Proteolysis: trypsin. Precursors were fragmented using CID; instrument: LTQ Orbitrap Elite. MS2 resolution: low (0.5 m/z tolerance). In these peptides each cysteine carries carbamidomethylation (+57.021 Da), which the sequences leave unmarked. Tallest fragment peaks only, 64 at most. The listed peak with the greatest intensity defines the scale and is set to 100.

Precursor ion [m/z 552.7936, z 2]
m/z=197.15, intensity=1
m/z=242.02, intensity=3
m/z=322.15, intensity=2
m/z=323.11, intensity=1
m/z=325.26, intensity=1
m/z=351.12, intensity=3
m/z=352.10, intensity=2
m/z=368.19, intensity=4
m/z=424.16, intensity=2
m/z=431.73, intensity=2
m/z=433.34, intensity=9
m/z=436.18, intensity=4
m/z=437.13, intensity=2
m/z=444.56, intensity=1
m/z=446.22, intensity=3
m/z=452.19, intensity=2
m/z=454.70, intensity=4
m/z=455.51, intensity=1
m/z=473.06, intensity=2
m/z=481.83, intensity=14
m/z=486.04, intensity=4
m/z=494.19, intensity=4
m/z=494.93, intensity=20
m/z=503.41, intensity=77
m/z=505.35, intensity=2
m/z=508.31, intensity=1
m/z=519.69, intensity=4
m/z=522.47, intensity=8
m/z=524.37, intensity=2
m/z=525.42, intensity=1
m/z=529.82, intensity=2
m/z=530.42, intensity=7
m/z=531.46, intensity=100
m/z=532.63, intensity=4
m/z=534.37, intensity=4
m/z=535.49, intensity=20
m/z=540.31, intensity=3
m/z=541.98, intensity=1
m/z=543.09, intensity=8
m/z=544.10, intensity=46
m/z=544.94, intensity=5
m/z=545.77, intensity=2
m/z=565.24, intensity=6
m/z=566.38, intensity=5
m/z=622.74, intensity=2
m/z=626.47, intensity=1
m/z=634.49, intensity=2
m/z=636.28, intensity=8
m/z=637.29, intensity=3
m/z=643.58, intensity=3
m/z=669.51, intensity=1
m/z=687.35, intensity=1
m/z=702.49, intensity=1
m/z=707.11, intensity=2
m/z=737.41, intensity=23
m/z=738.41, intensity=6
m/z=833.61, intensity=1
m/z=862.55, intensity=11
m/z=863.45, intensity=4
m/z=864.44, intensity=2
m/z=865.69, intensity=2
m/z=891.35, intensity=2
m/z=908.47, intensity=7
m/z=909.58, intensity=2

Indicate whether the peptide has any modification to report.
Yes, this peptide carries carbamylation on K3.

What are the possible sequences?
VPK[Carbamyl]TAENFR, high

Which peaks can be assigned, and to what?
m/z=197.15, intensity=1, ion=?
m/z=242.02, intensity=3, ion=?
m/z=322.15, intensity=2, ion=?
m/z=323.11, intensity=1, ion=?
m/z=325.26, intensity=1, ion=?
m/z=351.12, intensity=3, ion=b3-17
m/z=352.10, intensity=2, ion=?
m/z=368.19, intensity=4, ion=b3
m/z=424.16, intensity=2, ion=?
m/z=431.73, intensity=2, ion=?
m/z=433.34, intensity=9, ion=?
m/z=436.18, intensity=4, ion=y3
m/z=437.13, intensity=2, ion=?
m/z=444.56, intensity=1, ion=?
m/z=446.22, intensity=3, ion=?
m/z=452.19, intensity=2, ion=?
m/z=454.70, intensity=4, ion=y7^2
m/z=455.51, intensity=1, ion=?
m/z=473.06, intensity=2, ion=?
m/z=481.83, intensity=14, ion=?
m/z=486.04, intensity=4, ion=?
m/z=494.19, intensity=4, ion=?
m/z=494.93, intensity=20, ion=?
m/z=503.41, intensity=77, ion=y8^2
m/z=505.35, intensity=2, ion=?
m/z=508.31, intensity=1, ion=?
m/z=519.69, intensity=4, ion=?
m/z=522.47, intensity=8, ion=?
m/z=524.37, intensity=2, ion=?
m/z=525.42, intensity=1, ion=?
m/z=529.82, intensity=2, ion=?
m/z=530.42, intensity=7, ion=?
m/z=531.46, intensity=100, ion=?
m/z=532.63, intensity=4, ion=?
m/z=534.37, intensity=4, ion=?
m/z=535.49, intensity=20, ion=?
m/z=540.31, intensity=3, ion=b5
m/z=541.98, intensity=1, ion=?
m/z=543.09, intensity=8, ion=?
m/z=544.10, intensity=46, ion=precursor-18^2
m/z=544.94, intensity=5, ion=?
m/z=545.77, intensity=2, ion=?
m/z=565.24, intensity=6, ion=y4
m/z=566.38, intensity=5, ion=?
m/z=622.74, intensity=2, ion=?
m/z=626.47, intensity=1, ion=?
m/z=634.49, intensity=2, ion=?
m/z=636.28, intensity=8, ion=y5
m/z=637.29, intensity=3, ion=y5 M+1
m/z=643.58, intensity=3, ion=?
m/z=669.51, intensity=1, ion=?
m/z=687.35, intensity=1, ion=?
m/z=702.49, intensity=1, ion=?
m/z=707.11, intensity=2, ion=?
m/z=737.41, intensity=23, ion=y6
m/z=738.41, intensity=6, ion=y6 M+1
m/z=833.61, intensity=1, ion=?
m/z=862.55, intensity=11, ion=?
m/z=863.45, intensity=4, ion=?
m/z=864.44, intensity=2, ion=?
m/z=865.69, intensity=2, ion=?
m/z=891.35, intensity=2, ion=?
m/z=908.47, intensity=7, ion=y7
m/z=909.58, intensity=2, ion=y7 M+1

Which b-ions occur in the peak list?
b3 and b5.

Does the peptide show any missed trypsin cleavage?
No missed cleavages.